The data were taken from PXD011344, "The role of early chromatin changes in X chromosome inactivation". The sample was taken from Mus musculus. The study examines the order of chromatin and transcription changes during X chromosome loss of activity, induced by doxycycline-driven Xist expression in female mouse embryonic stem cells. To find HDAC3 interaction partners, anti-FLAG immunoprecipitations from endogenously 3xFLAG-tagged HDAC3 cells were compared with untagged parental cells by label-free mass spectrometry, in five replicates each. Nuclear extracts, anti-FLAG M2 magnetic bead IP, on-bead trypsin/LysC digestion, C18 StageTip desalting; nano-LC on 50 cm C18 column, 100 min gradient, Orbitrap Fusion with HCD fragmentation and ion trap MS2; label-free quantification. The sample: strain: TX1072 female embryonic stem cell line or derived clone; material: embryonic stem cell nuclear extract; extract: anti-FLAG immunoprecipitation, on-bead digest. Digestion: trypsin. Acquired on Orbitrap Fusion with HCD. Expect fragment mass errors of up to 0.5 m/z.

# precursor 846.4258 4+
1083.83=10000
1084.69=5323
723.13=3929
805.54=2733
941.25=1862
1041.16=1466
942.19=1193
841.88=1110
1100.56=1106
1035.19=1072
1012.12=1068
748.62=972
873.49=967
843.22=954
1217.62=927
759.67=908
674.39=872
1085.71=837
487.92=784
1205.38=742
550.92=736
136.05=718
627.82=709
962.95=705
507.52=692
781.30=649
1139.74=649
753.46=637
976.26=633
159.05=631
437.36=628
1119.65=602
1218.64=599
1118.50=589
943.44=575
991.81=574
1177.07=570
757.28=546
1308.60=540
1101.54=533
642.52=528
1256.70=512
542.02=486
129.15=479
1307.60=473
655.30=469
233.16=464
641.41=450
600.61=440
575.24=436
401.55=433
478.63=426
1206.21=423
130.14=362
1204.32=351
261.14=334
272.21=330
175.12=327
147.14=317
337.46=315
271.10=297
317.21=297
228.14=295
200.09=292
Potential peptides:
1. RTDMAVQATGSVPSTPVAHRGPSSGLNTPGMFR: 90%
Modified residues: none; Calculated monoisotopic mass: 3381.6670 Da; Mass error: +2.1 ppm; Share of listed intensity explained: 45%; From protein: Nuclear distribution protein nudE homolog 1 (Nde1, Q9CZA6); Protein positions: 201-233; Protein's organism: Mus musculus; Observed mass: 3381.674 Da; Stretches of unproven order: R1-A5, Q7-A8, G10-S11, P16-V17, A18-F32
Fragment annotation:
a1: 129.15
y1: 175.12
b8++: 437.36
b5: 575.24
b6: 674.39
y21+++: 723.13
y7-NH3: 805.54
y16++: 843.22
b8: 873.49
y18++: 941.25
y19++: 991.81
y20++: 1035.19
y21++: 1083.83
b11: 1118.50
y24++: 1205.38
b12: 1217.62
b12 isotope: 1218.64